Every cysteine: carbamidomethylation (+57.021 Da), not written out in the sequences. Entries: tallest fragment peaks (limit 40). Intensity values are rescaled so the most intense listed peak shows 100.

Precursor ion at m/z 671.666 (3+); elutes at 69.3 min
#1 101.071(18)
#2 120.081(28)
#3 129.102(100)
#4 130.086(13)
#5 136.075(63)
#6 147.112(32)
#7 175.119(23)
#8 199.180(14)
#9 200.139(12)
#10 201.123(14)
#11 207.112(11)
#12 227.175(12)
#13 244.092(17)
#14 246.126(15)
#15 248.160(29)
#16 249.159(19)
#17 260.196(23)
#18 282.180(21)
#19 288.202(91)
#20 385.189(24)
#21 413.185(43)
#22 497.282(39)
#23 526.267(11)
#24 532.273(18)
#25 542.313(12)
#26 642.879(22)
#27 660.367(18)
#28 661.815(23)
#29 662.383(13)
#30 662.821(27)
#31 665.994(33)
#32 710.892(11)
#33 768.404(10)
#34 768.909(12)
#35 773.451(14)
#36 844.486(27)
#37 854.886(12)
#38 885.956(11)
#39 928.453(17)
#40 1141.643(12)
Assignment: QDAYDGKDYIALKEDLR
How sure: almost certain
Alternative assignments: none
Formula: C88H137N23O31; Matched intensity: 38%; Neutral mass: 2011.976 Da; Order not fixed by the main ion series: Q1-D2, A3-Y4, G6-I10, E14-D15
What each peak is: a1 (101.07), immonium Y (136.08), y1 (175.12), b2 (244.09), y2 (288.20), y4 (532.27), y5 (660.37), parent-NH3^3 (665.99), y12^2 (710.89), y13^2 (768.40), y13^2 isotope (768.91), y6 (773.45), y7 (844.49), b15-NH3^2 (854.89)

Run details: The sample analysed here came from Homo sapiens. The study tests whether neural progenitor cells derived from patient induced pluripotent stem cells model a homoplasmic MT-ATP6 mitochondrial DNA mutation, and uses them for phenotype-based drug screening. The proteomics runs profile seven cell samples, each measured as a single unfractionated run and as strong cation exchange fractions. Experimental condition: method: strong cation exchange fractionation; extract: strong cation exchange peptide fraction; fraction: SCX fraction 5. For these spectra the fragmentation method was HCD.